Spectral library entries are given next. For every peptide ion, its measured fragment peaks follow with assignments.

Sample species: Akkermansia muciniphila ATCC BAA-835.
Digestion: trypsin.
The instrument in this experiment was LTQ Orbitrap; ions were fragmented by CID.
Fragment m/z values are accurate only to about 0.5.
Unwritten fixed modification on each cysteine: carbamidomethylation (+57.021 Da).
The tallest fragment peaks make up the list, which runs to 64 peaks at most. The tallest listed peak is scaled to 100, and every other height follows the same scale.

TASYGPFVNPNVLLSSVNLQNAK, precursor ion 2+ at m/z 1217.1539
[
516.7, 3.8;
616.0, 5.8;
687.4, 12.0 (y6);
699.1, 3.3;
706.2, 3.0 (b7-H2O);
786.5, 6.1;
787.3, 7.9;
805.2, 12.1 (b8-H2O);
823.2, 11.4 (b8);
873.4, 13.8 (y8);
884.1, 3.1;
901.2, 3.6;
919.3, 14.4 (b9-H2O);
920.4, 7.8 (b9-H2O isotope);
937.2, 14.2 (b9);
938.3, 3.0 (b9 isotope);
940.4, 4.9;
942.1, 3.8;
960.3, 24.4 (y9);
977.2, 11.9;
977.8, 14.2 (y18^2+);
1006.0, 33.6 (y19^2+);
1073.3, 13.5 (y10);
1087.4, 16.7 (y20^2+);
1088.3, 6.6;
1121.8, 3.2;
1130.8, 37.3 (y21^2+);
1131.6, 12.8;
1143.8, 5.8;
1144.4, 3.8;
1148.3, 2.6 (b11);
1185.8, 4.2;
1186.5, 18.2 (y11);
1187.5, 4.9 (y11 isotope);
1199.0, 6.7;
1199.8, 9.4;
1247.0, 7.6;
1247.6, 5.8;
1285.3, 3.2 (y12);
1286.1, 2.6 (y12 isotope);
1343.3, 4.0 (b13-NH3);
1360.4, 9.8 (b13);
1438.0, 2.7;
1455.0, 5.6;
1455.8, 3.5;
1472.8, 2.6;
1473.4, 15.2 (b14);
1474.4, 2.6 (b14 isotope);
1479.5, 3.0 (y14-NH3);
1496.5, 83.1 (y14);
1497.6, 14.1 (y14 isotope);
1560.4, 10.0 (b15);
1593.0, 5.7;
1593.6, 3.1 (y15-NH3);
1610.0, 7.0;
1610.6, 100.0 (y15);
1611.6, 31.4 (y15 isotope);
1709.6, 9.6 (y16);
1710.6, 5.6 (y16 isotope);
1728.5, 5.8 (b17-H2O);
1746.5, 9.2 (b17);
1747.4, 2.5 (b17 isotope);
1953.7, 6.6 (y18);
1973.6, 6.9
]
Certainty: 0.90